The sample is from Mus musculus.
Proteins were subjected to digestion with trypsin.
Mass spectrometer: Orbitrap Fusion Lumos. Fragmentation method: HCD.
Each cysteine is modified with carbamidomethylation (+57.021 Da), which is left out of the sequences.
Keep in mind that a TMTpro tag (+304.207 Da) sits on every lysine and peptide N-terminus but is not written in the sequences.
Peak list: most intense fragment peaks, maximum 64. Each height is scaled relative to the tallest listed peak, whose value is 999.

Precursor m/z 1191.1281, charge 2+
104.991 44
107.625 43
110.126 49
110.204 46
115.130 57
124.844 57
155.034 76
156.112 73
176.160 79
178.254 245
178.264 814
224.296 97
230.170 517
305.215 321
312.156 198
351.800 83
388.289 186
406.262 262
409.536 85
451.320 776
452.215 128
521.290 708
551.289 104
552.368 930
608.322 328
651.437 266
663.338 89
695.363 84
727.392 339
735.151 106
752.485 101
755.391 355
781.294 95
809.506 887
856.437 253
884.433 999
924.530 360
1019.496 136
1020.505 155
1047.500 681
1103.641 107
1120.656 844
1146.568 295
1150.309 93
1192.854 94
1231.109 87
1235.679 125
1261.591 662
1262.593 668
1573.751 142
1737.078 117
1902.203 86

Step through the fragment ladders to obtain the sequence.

The neutral mass is 2380.242 Da for the 2+ precursor at m/z 1191.1281.

The y series goes from the C-terminus, and its starting value is water plus a proton (19.018):
y1 451.320: +432.302 = K(+304.21)
y2 552.368: +101.048 = T
y3 651.437: +99.069 = V
y4 752.485: +101.048 = T
y5 809.506: +57.021 = G
y6 924.530: +115.024 = D
y8 1120.656: +196.126 = a mass that would fit P + V
y9 1235.679: +115.023 = D
MH+ exceeds the last y ion by 1145.57, corresponding to an open gap

b ladder as read from the N-terminus, with a proton (1.007) as the base:
b1 406.262: +405.255 = T with the terminal +304.21
b2 521.290: +115.028 = D
b3 608.322: +87.032 = S
b4 755.391: +147.069 = F
b5 884.433: +129.042 = E
b6 1047.500: +163.067 = Y
b7 1146.568: +99.068 = V
b8 1261.591: +115.023 = D

The steps fix TDSFEYVD{196.126}DGTVTK, where a mass stands for residues that they leave open.

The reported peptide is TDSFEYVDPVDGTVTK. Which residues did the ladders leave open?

196.126 Da is PV, whose residues add up to 196.121.
Peptide mass: 2380.230 Da (calculated).

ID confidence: 99%
Fragment annotation: y1 at 451.320 | y2 at 552.368 | y3 at 651.437 | y4 at 752.485 | y5 at 809.506 | y6 at 924.530 | y8 at 1120.656 | y9 at 1235.679 | b1 at 406.262 | b2 at 521.290 | b3 at 608.322 | b4 at 755.391 | b5 at 884.433 | b6 at 1047.500 | b7 at 1146.568 | b8 at 1261.591 | a4 at 727.392 | a5 at 856.437 | a6 at 1019.496 | internal VDP at 312.156 | intact tag at 305.215 | a6+i at 1020.505 | b8+i at 1262.593